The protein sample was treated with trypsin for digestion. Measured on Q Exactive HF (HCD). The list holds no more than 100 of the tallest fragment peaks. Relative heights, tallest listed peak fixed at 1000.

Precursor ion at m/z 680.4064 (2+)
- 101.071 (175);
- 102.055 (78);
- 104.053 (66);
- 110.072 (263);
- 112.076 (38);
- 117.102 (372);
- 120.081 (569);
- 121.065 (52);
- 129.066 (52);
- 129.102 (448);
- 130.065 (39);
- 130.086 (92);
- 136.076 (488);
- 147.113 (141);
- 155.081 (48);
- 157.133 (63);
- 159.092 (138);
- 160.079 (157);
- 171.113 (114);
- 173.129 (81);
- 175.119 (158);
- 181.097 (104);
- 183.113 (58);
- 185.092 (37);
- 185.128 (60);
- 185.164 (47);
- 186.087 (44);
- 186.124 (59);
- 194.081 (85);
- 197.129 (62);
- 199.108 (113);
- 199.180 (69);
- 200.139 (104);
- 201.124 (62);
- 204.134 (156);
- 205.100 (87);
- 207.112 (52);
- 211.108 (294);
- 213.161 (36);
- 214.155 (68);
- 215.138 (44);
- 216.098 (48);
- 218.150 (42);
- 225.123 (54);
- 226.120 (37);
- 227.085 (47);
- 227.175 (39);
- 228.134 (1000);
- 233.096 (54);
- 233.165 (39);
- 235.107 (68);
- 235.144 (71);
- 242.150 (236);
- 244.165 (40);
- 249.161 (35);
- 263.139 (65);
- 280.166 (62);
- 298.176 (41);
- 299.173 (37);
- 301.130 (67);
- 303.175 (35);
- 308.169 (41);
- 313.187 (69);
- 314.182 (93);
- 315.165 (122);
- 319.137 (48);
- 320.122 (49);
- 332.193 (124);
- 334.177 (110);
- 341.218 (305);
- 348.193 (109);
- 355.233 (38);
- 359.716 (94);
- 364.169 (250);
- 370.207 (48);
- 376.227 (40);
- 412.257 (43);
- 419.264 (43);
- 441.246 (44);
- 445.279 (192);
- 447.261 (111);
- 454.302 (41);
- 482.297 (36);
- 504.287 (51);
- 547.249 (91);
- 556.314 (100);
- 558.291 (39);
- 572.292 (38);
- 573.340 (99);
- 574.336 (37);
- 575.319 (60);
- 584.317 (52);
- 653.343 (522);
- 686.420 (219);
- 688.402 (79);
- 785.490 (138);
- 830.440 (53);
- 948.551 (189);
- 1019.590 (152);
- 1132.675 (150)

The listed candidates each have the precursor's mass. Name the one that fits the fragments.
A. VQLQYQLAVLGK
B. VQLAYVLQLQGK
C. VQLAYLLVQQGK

Best fit: B
The number of matched b and y ions is 6 for A, 14 for B and 12 for C.

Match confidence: almost certain
Peak annotations:
| m/z | ion |
|---|---|
| 101.07 | immonium Q |
| 129.10 | y1-18 |
| 130.09 | y1-17 |
| 136.08 | immonium Y |
| 147.11 | y1 |
| 186.12 | y2-18 |
| 200.14 | a2 |
| 204.13 | y2 |
| 211.11 | b2-17 |
| 228.13 | b2 |
| 299.17 | int. LQG |
| 313.19 | int. QLA |
| 314.18 | y3-18 |
| 315.17 | y3-17 |
| 332.19 | y3 |
| 334.18 | int. AYV |
| 341.22 | b3 |
| 348.19 | int. LAY |
| 355.23 | int. LQL |
| 370.21 | int. QLQ |
| 412.26 | b4 |
| 445.28 | y4 |
| 447.26 | int. LAYV |
| 454.30 | int. VLQL |
| 556.31 | y5-17 |
| 558.29 | b5-17 |
| 573.34 | y5 |
| 575.32 | b5 |
| 686.42 | y6 |
| 785.49 | y7 |
| 948.55 | y8 |
| 1019.59 | y9 |
| 1132.68 | y10 |